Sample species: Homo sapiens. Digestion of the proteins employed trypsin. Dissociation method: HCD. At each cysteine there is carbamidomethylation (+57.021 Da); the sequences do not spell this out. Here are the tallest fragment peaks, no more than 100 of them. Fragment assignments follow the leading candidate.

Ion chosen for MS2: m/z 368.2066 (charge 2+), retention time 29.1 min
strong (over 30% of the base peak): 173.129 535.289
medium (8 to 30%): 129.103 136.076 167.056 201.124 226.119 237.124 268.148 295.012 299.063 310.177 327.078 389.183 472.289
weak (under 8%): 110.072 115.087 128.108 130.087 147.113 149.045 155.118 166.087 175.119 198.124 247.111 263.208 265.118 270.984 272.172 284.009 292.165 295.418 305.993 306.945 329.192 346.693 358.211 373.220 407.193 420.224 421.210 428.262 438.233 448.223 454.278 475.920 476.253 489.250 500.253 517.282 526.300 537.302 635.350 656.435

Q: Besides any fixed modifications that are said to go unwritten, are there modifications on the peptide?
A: No reportable modification.

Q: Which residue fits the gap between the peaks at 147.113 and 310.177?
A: Observed 163.064, residue mass 163.063, matched to tyrosine (Y).

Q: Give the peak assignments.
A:
147.113,y1 +K
310.177,y2 +Y
438.233,y3 +Q
535.289,y4 +P
268.148,y4++
201.124,b2 +TV
129.103,y1-H2O
130.087,y1-NH3
292.165,y2-H2O
420.224,y3-H2O
421.210,y3-NH3
517.282,y4-H2O
173.129,a2
198.124,internal PQ-CO
226.119,internal PQ
389.183,internal PQY
136.076,imm Y

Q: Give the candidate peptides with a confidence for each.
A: TVPQYK
Match probability: 90%

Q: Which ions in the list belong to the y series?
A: y1, y2, y3 and y4.

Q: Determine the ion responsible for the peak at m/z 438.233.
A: The annotation at m/z 438.233 is y3, which stands for the last 3 residues (QYK), charge 1+.

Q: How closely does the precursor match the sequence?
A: The m/z should be 368.2054 in theory, so the error is +3.2 ppm.

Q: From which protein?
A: Polyadenylate-binding protein 1 (PABPC1, P11940), residues 507 to 512.